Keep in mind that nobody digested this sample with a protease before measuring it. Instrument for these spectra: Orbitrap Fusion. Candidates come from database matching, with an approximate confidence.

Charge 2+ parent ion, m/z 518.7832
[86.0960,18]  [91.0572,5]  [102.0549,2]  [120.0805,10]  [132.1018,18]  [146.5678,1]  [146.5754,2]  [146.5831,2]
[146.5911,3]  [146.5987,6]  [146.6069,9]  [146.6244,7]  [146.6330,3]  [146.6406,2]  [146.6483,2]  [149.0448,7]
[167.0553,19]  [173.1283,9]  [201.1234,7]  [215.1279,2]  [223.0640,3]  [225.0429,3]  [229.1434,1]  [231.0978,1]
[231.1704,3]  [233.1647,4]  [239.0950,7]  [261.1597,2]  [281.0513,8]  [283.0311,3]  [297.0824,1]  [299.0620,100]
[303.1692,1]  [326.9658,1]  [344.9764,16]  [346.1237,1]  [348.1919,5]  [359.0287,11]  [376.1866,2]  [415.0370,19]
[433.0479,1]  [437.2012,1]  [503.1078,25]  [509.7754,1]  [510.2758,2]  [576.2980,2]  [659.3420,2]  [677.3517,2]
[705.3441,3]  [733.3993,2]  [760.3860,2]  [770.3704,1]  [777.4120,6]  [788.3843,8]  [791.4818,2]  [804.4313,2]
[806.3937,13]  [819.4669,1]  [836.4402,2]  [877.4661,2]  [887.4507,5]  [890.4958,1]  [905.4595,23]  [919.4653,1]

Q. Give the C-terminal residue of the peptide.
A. Residue: leucine or isoleucine (L/I).

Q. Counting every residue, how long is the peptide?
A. 9 residues in total.

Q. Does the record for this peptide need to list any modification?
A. None.

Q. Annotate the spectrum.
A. b8+ at 905.4595 | imm. L/I at 86.0960 | y1+ at 132.1018 | b7+ at 806.3937 | imm. F at 120.0805 | a2+ at 173.1283 | b7-H2O+ at 788.3843 | b2+ at 201.1234 | b3+ at 348.1919 | b8-H2O+ at 887.4507 | y2+ at 231.1704 | y7+ at 836.4402 | internal FLD at 376.1866 | b5+ at 576.2980 | b6+ at 677.3517 | b6-H2O+ at 659.3420 | a8+ at 877.4661 | imm. E at 102.0549 | internal DTE at 346.1237 | p-H2O++ at 509.7754

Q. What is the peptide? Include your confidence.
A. SLFLDTEVL
Probability: 99%
Close rivals: n/a

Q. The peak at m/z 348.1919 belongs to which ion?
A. m/z 348.1919 = b3+; the first 3 residues (SLF), charge 1+.